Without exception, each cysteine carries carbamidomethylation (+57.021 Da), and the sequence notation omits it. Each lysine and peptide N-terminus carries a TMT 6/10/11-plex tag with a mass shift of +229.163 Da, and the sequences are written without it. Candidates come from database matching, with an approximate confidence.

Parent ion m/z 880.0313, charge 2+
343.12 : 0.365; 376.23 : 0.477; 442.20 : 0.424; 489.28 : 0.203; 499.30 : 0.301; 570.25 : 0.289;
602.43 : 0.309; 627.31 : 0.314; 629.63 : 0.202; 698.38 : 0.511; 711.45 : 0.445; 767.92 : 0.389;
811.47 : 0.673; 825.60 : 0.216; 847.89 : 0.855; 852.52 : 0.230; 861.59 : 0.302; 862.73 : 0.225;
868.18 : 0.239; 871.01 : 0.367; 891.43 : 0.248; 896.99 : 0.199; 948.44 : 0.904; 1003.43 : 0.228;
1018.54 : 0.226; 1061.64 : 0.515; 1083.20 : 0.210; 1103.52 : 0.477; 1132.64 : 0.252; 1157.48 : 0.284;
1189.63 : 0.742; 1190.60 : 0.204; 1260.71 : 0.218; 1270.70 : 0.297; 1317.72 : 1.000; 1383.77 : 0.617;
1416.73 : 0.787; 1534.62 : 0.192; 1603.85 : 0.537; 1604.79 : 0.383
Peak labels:
376.23  y1 +K
489.28  y2 +L
602.43  y3 +L
891.43  y5 +CE
948.44  y6 +G
1061.64  y7 +I
1132.64  y8 +A
1189.63  y9 +G
1260.71  y10 +A
1317.72  y11 +G
1416.73  y12 +V
343.12  b1 +L
442.20  b2 +V
499.30  b3 +G
570.25  b4 +A
627.31  b5 +G
698.38  b6 +A
811.47  b7 +I
1157.48  b10 +GCE
1270.70  b11 +L
1383.77  b12 +L
871.01  precursor-H2O(2+)
1190.60  y9 M+1
Assignment: LVGAGAIGCELLK
ID confidence: high, 99%
Mods: only the fixed ones
Molecular formula: C73[13C]8H141N17[15N]2O21S
Precursor mass error: +0.1 ppm
Matched intensity: 65%
Bond coverage: 11 of 12
Neutral mass: 1758.048 Da
Termini: one end was not made by the enzyme
Order not fixed by the main ion series: C9-E10

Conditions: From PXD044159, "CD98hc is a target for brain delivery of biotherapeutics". Sample origin: Homo sapiens. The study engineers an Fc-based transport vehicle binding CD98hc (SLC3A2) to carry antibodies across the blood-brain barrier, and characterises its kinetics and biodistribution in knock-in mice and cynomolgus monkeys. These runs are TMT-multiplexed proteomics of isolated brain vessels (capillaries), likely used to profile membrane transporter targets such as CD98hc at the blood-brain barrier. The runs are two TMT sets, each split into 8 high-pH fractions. Digestion protease: trypsin. Acquisition: CID on Orbitrap Fusion. Fragments were measured at unit resolution, so match them within 0.5 m/z.